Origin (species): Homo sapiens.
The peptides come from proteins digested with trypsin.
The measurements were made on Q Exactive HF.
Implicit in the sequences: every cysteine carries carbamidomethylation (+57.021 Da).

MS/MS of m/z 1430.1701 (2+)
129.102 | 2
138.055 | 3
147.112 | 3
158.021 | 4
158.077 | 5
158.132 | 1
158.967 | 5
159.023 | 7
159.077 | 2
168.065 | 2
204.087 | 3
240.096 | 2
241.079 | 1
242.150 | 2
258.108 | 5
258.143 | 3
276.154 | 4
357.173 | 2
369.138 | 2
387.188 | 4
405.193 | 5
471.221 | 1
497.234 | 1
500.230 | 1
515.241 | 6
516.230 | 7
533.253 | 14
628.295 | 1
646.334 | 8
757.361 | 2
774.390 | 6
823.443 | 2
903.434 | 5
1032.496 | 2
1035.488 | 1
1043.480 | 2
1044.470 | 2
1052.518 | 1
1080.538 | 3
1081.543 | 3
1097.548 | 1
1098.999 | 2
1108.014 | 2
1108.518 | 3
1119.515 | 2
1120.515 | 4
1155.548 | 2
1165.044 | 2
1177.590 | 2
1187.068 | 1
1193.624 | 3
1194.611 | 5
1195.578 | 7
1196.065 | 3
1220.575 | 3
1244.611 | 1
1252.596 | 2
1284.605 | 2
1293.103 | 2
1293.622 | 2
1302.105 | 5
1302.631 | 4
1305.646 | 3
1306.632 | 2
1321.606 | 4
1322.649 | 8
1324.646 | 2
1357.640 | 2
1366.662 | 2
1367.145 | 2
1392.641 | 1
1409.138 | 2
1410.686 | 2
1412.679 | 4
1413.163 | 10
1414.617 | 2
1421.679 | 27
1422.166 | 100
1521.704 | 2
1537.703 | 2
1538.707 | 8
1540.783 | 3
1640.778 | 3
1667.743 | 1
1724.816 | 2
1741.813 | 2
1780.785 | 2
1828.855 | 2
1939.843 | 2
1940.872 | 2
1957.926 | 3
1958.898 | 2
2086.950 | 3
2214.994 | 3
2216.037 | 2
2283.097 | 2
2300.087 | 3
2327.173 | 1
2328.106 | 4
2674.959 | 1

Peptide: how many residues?
Its length is 24 residues.

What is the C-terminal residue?
K, that is, lysine.

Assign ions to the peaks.
m/z 129.10: y1-H2O
m/z 147.11: y1
m/z 240.10: b2-H2O
m/z 241.08: b2-NH3
m/z 258.11: b2
m/z 258.14: y2-H2O
m/z 276.15: y2
m/z 357.17: b3
m/z 387.19: y3-H2O
m/z 405.19: y3
m/z 471.22: b4
m/z 500.23: internal QEIE
m/z 515.24: y4-H2O
m/z 516.23: y4-NH3
m/z 533.25: y4
m/z 646.33: y5
m/z 757.36: y6-NH3
m/z 774.39: y6
m/z 823.44: b7
m/z 903.43: y7
m/z 1032.50: y8
m/z 1043.48: b18 2+
m/z 1080.54: b9
m/z 1081.54: b9 iso1
m/z 1099.00: b19-NH3 2+
m/z 1119.52: y9
m/z 1155.55: b20-NH3 2+
m/z 1193.62: b10
m/z 1220.58: y10
m/z 1293.10: y22-NH3 2+
m/z 1305.65: b11-NH3
m/z 1321.61: y11
m/z 1322.65: b11
m/z 1357.64: y23-NH3 2+
m/z 1421.68: parent-NH3 2+
m/z 1521.70: b13-NH3
m/z 1537.70: y13

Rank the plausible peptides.
1. QEVNPVRQEIESETTSEEQIQEEK, probability 90%